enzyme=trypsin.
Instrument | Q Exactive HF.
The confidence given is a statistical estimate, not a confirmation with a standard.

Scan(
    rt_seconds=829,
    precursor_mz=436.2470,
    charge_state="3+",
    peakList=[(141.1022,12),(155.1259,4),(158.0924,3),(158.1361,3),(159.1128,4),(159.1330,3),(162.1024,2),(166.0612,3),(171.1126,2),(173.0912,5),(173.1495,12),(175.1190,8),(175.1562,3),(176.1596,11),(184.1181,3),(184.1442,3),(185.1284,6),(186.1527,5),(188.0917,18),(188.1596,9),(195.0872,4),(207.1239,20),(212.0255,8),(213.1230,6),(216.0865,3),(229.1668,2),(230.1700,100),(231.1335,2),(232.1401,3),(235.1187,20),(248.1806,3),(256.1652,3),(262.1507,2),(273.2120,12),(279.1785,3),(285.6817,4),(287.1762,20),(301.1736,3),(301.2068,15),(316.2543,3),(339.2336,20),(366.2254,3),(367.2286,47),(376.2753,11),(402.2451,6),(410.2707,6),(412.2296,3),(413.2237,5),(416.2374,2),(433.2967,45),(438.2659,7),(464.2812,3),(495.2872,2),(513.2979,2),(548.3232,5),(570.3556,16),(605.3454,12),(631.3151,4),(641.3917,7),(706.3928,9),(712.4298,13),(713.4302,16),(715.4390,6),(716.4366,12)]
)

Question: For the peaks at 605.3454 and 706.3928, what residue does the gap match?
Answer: The difference is 101.0474, which corresponds to threonine (T), residue mass 101.0477.

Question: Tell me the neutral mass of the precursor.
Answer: Multiplying (m/z − 1.00728) by 3 gives a neutral mass of 1305.719 Da.

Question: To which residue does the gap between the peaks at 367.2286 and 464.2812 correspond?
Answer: Peak-to-peak difference 97.0526; matches proline (P), residue mass 97.0528.

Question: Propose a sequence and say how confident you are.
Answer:
1. [+229.1629]-HPHTGDGK[+229.1629] - very strong

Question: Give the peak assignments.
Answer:
y(1): 376.2753
y(2): 433.2967
y(3): 548.3232
y(4): 605.3454
y(5): 706.3928
b(1): 367.2286
b(1) 2+: 184.1181
b(2): 464.2812
b(3) 2+: 301.1736
y(6)-H2O 2+: 413.2237
a(1): 339.2336
intact tag: 230.1700

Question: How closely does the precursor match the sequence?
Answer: The calculated m/z equals 436.2471; accordingly, the error equals -0.3 ppm.

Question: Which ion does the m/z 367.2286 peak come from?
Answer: m/z: 367.2286 | Ion: b(1) | Description: the first residue (H), charge 1+